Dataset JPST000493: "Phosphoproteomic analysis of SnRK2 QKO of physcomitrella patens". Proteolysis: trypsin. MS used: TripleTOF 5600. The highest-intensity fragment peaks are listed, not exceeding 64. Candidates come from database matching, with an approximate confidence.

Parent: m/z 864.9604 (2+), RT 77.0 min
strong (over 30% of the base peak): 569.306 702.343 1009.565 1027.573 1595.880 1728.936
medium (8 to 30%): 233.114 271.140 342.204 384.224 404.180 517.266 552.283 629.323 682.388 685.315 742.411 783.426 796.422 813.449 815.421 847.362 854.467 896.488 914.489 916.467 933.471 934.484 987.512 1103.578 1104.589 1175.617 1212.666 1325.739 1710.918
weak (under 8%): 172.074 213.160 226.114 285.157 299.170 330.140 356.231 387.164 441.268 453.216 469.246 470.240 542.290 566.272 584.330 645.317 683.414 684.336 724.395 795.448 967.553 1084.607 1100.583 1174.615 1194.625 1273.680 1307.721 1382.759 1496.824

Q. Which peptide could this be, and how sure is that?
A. {"LVSQNSLATIGQIGNVD": "confident, 99%"}

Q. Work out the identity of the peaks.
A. 233.114 is y2; 404.180 is y4; 517.266 is y5; 645.317 is y6; 702.343 is y7; 815.421 is y8; 916.467 is y9; 987.512 is y10; 1100.583 is y11; 213.160 is b2; 542.290 is b5; 629.323 is b6; 742.411 is b7; 813.449 is b8; 914.489 is b9; 1027.573 is b10; 1084.607 is b11; 1212.666 is b12; 1325.739 is b13; 1382.759 is b14; 1496.824 is b15; 1595.880 is b16; 684.336 is y7-H2O; 685.315 is y7-NH3; 724.395 is b7-H2O; 795.448 is b8-H2O; 796.422 is b8-NH3; 896.488 is b9-H2O; 1009.565 is b10-H2O; 1194.625 is b12-H2O; 1307.721 is b13-H2O; 271.140 is GNV internal; 285.157 is IGN internal; 299.170 is IGQ internal; 330.140 is SQN internal; 384.224 is IGNV internal

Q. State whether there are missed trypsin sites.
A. The peptide contains none.

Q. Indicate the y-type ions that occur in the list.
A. y2, y4, y5, y6, y7, y8, y9, y10 and y11.

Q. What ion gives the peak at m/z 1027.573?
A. m/z 1027.573 is due to b10, that is, the first 10 residues (LVSQNSLATI), charge 1+.